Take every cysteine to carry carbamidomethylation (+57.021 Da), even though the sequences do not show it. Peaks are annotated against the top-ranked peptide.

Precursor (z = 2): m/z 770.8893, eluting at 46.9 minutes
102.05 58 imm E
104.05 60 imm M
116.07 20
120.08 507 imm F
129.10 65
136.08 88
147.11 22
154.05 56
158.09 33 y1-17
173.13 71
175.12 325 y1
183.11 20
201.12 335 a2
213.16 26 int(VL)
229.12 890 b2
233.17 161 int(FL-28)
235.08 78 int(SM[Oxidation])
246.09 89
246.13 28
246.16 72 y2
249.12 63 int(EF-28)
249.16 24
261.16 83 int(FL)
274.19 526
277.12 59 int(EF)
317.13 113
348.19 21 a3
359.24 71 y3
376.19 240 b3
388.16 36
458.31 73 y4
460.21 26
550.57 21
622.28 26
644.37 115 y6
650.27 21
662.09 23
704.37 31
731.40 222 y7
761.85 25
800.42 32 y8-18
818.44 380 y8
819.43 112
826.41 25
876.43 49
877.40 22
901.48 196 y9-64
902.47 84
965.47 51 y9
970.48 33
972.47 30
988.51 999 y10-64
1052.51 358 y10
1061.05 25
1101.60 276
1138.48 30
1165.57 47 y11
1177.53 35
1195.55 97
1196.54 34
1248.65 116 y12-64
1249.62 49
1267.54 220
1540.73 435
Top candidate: VEFLSM[Oxidation]SSGEVLAR - almost certain, 99%
Modifications: oxidation on M6; Intensity explained: 66%; Bond coverage: 11 of 13; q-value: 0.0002; Protein: ABC transporter periplasmic substrate-binding protein (TPE_0248, S6A7V5); Position in protein: 94-107

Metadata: The sample: organism: Treponema pedis; material: cell pellet. The digest was prepared with trypsin. Mass spectrometer used: Q Exactive.